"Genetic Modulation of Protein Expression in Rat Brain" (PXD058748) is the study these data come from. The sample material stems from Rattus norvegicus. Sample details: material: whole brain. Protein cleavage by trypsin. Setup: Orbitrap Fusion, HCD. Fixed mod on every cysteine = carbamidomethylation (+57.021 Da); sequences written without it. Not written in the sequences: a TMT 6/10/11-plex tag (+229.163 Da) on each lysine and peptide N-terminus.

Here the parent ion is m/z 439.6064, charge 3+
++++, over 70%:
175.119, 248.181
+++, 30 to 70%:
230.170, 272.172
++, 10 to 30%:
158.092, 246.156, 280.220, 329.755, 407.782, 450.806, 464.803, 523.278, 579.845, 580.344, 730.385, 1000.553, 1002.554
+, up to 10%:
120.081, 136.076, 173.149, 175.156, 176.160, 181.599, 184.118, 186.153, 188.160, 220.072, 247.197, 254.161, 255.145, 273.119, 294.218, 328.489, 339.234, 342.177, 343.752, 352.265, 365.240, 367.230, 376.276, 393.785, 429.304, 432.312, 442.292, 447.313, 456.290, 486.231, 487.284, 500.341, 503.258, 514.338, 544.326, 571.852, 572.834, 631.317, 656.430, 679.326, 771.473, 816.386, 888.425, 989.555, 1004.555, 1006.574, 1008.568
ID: KVQNVDR
ID confidence: firm, 99%
PTMs: only the fixed ones
Formula: C51[13C]8H103N15[15N]2O16
Calculated mass: 1315.7978 Da
Error: -0.3 ppm
Explained intensity: 37%
Cleavages seen: 6 of 6
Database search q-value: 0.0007
Stretches of unproven order: none
What each peak is: y1-NH3 = 158.09, y1 = 175.12, whole tag = 230.17, y2-NH3 = 273.12, b1 2+ = 294.22, int VQN = 342.18, b2 2+ = 343.75, b3 2+ = 407.78, b4-NH3 2+ = 456.29, b4 2+ = 464.80, y4-NH3 = 486.23, y4 = 503.26, b5 2+ = 514.34, b6 2+ = 571.85, y5 = 631.32, y6 = 730.39